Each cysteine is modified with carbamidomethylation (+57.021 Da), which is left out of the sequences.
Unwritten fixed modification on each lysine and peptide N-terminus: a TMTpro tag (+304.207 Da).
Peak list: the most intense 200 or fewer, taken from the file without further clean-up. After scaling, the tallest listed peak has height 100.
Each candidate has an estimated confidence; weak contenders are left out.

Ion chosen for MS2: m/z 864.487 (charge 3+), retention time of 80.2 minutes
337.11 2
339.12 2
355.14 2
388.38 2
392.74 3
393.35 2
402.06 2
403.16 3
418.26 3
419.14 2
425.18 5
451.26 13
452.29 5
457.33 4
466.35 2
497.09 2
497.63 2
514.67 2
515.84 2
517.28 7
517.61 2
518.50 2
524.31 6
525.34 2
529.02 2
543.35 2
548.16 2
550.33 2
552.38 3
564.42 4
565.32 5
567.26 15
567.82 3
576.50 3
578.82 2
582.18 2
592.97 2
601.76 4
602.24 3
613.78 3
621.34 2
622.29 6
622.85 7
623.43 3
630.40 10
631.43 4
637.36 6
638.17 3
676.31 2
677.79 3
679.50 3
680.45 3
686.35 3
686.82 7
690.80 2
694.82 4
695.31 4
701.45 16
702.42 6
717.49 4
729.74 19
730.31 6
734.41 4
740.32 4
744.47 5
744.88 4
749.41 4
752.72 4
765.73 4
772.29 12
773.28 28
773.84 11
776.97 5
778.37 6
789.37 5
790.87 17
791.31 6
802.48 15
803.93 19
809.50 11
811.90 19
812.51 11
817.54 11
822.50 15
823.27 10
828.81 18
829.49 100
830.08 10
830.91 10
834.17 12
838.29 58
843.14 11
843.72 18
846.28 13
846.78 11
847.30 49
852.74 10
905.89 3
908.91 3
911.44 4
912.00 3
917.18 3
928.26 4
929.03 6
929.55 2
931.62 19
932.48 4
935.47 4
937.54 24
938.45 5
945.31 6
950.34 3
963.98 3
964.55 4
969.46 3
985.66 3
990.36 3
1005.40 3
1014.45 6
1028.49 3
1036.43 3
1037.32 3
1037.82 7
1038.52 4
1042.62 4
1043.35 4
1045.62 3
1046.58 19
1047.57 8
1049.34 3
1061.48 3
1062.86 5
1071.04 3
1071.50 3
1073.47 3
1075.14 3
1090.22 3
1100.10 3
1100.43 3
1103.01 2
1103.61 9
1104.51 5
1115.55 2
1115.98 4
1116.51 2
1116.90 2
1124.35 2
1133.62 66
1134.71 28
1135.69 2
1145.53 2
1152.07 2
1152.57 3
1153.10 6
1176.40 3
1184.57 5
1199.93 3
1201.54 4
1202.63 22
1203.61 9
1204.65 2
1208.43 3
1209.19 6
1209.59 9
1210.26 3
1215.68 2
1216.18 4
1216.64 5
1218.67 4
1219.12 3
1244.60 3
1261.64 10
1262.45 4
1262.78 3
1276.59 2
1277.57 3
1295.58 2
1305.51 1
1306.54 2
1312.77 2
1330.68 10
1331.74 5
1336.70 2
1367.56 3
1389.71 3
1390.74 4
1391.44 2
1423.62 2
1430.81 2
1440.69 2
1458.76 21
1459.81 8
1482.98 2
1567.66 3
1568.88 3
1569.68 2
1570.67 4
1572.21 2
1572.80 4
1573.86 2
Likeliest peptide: LVLATEDGVQQPVGAGDIVHLR
Estimated probability: 0.99
Modified residues: only the fixed ones
Elemental formula: C108[13C]7H192N30[15N]2O35
Explained intensity: 37%
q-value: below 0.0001
Protein's organism: Streptomyces formicae
Observed mass: 2590.439 Da
Order not fixed by the main ion series: P12-V13, G14-A15, G16-D17, H20-L21
Assigned peaks:
* 1133.62 = y11
* 847.30 = b14-H2O++
* 1134.71 = y11 iso1
* 773.28 = y15++
* 937.54 = y9
* 1202.63 = b9
* 1458.76 = b11
* 1046.58 = b7
* 729.74 = b11++
* 931.62 = b6
* 701.45 = b4
* 802.48 = b5
* 567.26 = y11++
* 809.50 = y7
* 1330.68 = b10
* 830.91 = y16++
* 630.40 = b3
* 1261.64 = y12
* 1209.59 = b21++
* 1103.61 = b8
* 1203.61 = b9 iso1
* 1459.81 = b11 iso1
* 1047.57 = b7 iso1
* 517.28 = b2
* 524.31 = y4
* 702.42 = b4 iso1
* 637.36 = y5
* 1104.51 = b8 iso1
* 1331.74 = b10 iso1
* 938.45 = y9 iso1
* 425.18 = y3
* 734.41 = y6-H2O
* 1262.45 = y12 iso1
* 932.48 = b6 iso1
* 1389.71 = y13
* 638.17 = y5 iso1
* 418.26 = b1
* 525.34 = y4 iso1

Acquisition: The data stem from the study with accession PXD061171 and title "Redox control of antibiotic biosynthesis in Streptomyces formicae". The sample was obtained from Streptomyces formicae. Sample details: material: whole-cell biomass; medium: SFM agar; time: 5 days growth. Digestion enzyme: trypsin. The mass spectrometer used was Orbitrap Eclipse, with CID as the fragmentation method. Fragment masses are of low resolution, good to about 0.5 m/z.